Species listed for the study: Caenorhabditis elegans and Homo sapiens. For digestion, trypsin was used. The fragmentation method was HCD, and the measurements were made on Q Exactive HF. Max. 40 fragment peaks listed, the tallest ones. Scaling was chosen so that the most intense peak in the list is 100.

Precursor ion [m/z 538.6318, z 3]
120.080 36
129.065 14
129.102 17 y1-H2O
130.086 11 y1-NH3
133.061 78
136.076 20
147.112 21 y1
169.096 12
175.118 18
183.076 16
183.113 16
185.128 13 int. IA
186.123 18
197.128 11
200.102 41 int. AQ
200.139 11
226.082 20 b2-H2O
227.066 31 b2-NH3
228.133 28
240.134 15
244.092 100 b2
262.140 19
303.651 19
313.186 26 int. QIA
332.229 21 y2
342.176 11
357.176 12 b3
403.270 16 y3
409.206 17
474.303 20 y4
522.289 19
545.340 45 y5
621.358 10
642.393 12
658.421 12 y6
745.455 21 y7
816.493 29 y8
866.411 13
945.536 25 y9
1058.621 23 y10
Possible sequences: {"DQIAQLEASLAAAK[+57.0215]K": "90%"}
Modifications: carbamidomethylation on K14 | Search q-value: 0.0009 | Source protein: Lamin-B1 (LMNB1, P20700) | Species: Homo sapiens